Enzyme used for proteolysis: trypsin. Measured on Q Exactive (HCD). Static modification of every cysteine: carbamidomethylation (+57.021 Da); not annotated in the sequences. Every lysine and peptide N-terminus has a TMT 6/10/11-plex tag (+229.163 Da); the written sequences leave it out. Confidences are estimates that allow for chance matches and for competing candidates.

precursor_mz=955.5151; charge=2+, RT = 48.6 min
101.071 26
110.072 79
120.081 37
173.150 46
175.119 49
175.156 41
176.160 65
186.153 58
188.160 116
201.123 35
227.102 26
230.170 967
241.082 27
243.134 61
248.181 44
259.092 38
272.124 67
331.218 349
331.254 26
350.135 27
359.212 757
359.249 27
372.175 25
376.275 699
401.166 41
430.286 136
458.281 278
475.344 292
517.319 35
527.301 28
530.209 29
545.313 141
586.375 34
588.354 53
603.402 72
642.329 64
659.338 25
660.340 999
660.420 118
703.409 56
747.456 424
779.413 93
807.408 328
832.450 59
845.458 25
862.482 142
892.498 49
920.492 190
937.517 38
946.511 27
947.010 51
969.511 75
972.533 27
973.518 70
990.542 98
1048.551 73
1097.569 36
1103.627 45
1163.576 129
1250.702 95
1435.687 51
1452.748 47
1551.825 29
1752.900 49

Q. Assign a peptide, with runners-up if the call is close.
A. EVSDFIQDSGQVK (high)

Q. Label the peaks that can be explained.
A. 101.071 [immonium Q]; 120.081 [immonium F]; 230.170 [whole tag]; 331.218 [a1]; 350.135 [internal-SDF]; 359.212 [b1]; 359.249 [y1-NH3]; 376.275 [y1]; 430.286 [a2]; 458.281 [b2]; 475.344 [y2]; 517.319 [a3]; 527.301 [b3-H2O]; 545.313 [b3]; 586.375 [y3-NH3]; 603.402 [y3]; 642.329 [b4-H2O]; 660.340 [b4]; 660.420 [y4]; 747.456 [y5]; 779.413 [a5]; 807.408 [b5]; 845.458 [y6-NH3]; 862.482 [y6]; 892.498 [a6]; 920.492 [b6]; 946.511 [precursor-H2O++]; 947.010 [precursor-NH3++]; 972.533 [y7-H2O]; 973.518 [y7-NH3]; 990.542 [y7]; 1048.551 [b7]; 1103.627 [y8]; 1163.576 [b8]; 1250.702 [y9]; 1435.687 [b11]; 1452.748 [y11]; 1551.825 [y12]